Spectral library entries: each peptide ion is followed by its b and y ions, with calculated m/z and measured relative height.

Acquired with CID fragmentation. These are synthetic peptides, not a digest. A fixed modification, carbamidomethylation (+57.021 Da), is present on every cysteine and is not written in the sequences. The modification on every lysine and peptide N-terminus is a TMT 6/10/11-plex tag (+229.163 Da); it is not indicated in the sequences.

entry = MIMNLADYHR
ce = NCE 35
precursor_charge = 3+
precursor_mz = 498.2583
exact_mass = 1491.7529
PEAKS
mz 1019.473, RelativeIntensity 10, ion y8
mz 1018.526, RelativeIntensity 50, ion b7
mz 903.499, RelativeIntensity 30, ion b6
mz 888.432, RelativeIntensity 30, ion y7
mz 832.462, RelativeIntensity 200, ion b5
mz 774.389, RelativeIntensity 80, ion y6
mz 719.378, RelativeIntensity 1000, ion b4
mz 661.305, RelativeIntensity 860, ion y5
mz 659.828, RelativeIntensity 100, ion b9(2+)
mz 605.335, RelativeIntensity 220, ion b3
mz 590.268, RelativeIntensity 890, ion y4
mz 475.241, RelativeIntensity 360, ion y3
mz 474.295, RelativeIntensity 310, ion b2
mz 444.720, RelativeIntensity 100, ion y7(2+)
mz 387.698, RelativeIntensity 130, ion y6(2+)
mz 361.211, RelativeIntensity 30, ion b1
mz 331.156, RelativeIntensity 190, ion y5(2+)
mz 312.178, RelativeIntensity 100, ion y2
mz 295.638, RelativeIntensity 90, ion y4(2+)
mz 238.124, RelativeIntensity 120, ion y3(2+)
mz 175.119, RelativeIntensity 60, ion y1
mz 156.593, RelativeIntensity 20, ion y2(2+)

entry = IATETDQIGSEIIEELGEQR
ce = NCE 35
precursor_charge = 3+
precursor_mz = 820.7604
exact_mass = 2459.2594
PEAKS
mz 1729.906, RelativeIntensity 10, ion b14
mz 1600.863, RelativeIntensity 91, ion b13
mz 1487.779, RelativeIntensity 131, ion b12
mz 1374.695, RelativeIntensity 91, ion b11
mz 1359.675, RelativeIntensity 40, ion y12
mz 1302.654, RelativeIntensity 10, ion y11
mz 1245.652, RelativeIntensity 30, ion b10
mz 1215.622, RelativeIntensity 40, ion y10
mz 1158.620, RelativeIntensity 81, ion b9
mz 1101.599, RelativeIntensity 364, ion b8
mz 1086.579, RelativeIntensity 152, ion y9
mz 1059.513, RelativeIntensity 81, ion y19(2+)
mz 1023.995, RelativeIntensity 50, ion y18(2+)
mz 988.515, RelativeIntensity 252, ion b7
mz 973.495, RelativeIntensity 263, ion y8
mz 908.950, RelativeIntensity 30, ion y16(2+)
mz 860.411, RelativeIntensity 434, ion y7
mz 858.426, RelativeIntensity 20, ion y15(2+)
mz 800.912, RelativeIntensity 545, ion y14(2+)
mz 745.429, RelativeIntensity 202, ion b5
mz 736.883, RelativeIntensity 40, ion y13(2+)
mz 731.368, RelativeIntensity 505, ion y6
mz 680.341, RelativeIntensity 101, ion y12(2+)
mz 651.830, RelativeIntensity 50, ion y11(2+)
mz 644.382, RelativeIntensity 101, ion b4
mz 608.314, RelativeIntensity 40, ion y10(2+)
mz 602.326, RelativeIntensity 343, ion y5
mz 543.793, RelativeIntensity 20, ion y9(2+)
mz 515.339, RelativeIntensity 50, ion b3
mz 489.242, RelativeIntensity 1000, ion y4
mz 487.251, RelativeIntensity 40, ion y8(2+)
mz 432.220, RelativeIntensity 485, ion y3
mz 430.709, RelativeIntensity 20, ion y7(2+)
mz 414.291, RelativeIntensity 121, ion b2
mz 366.188, RelativeIntensity 10, ion y6(2+)
mz 343.254, RelativeIntensity 111, ion b1
mz 303.178, RelativeIntensity 212, ion y2

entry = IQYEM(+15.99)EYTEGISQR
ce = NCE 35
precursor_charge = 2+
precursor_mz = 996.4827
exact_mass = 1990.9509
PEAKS
mz 1817.847, RelativeIntensity 90, ion b13
mz 1689.788, RelativeIntensity 50, ion b12
mz 1649.711, RelativeIntensity 460, ion y13
mz 1602.756, RelativeIntensity 320, ion b11
mz 1521.653, RelativeIntensity 250, ion y12
mz 1489.672, RelativeIntensity 130, ion b10
mz 1432.650, RelativeIntensity 530, ion b9
mz 1358.589, RelativeIntensity 150, ion y11
mz 1303.608, RelativeIntensity 120, ion b8
mz 1229.547, RelativeIntensity 250, ion y10
mz 1202.560, RelativeIntensity 230, ion b7
mz 1082.511, RelativeIntensity 180, ion y9
mz 1039.497, RelativeIntensity 290, ion b6
mz 953.469, RelativeIntensity 630, ion y8
mz 910.454, RelativeIntensity 120, ion b5
mz 790.405, RelativeIntensity 270, ion y7
mz 763.419, RelativeIntensity 600, ion b4
mz 761.330, RelativeIntensity 10, ion y12(2+)
mz 689.358, RelativeIntensity 190, ion y6
mz 634.376, RelativeIntensity 250, ion b3
mz 615.277, RelativeIntensity 30, ion y10(2+)
mz 560.315, RelativeIntensity 1000, ion y5
mz 503.294, RelativeIntensity 40, ion y4
mz 471.313, RelativeIntensity 350, ion b2
mz 390.210, RelativeIntensity 200, ion y3
mz 343.254, RelativeIntensity 440, ion b1
mz 303.178, RelativeIntensity 20, ion y2

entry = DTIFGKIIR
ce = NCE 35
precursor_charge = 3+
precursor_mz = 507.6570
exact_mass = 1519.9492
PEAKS
mz 962.635, RelativeIntensity 20, ion y6
mz 815.566, RelativeIntensity 20, ion y5
mz 763.419, RelativeIntensity 10, ion b5
mz 706.397, RelativeIntensity 20, ion b4
mz 673.926, RelativeIntensity 1000, ion b8(2+)
mz 617.384, RelativeIntensity 980, ion b7(2+)
mz 588.887, RelativeIntensity 670, ion y8(2+)
mz 560.842, RelativeIntensity 430, ion b6(2+)
mz 559.329, RelativeIntensity 150, ion b3
mz 538.363, RelativeIntensity 70, ion y7(2+)
mz 481.821, RelativeIntensity 110, ion y6(2+)
mz 446.245, RelativeIntensity 90, ion b2
mz 408.287, RelativeIntensity 40, ion y5(2+)
mz 401.287, RelativeIntensity 30, ion y3
mz 379.776, RelativeIntensity 10, ion y4(2+)
mz 345.197, RelativeIntensity 190, ion b1
mz 288.203, RelativeIntensity 30, ion y2
mz 175.119, RelativeIntensity 210, ion y1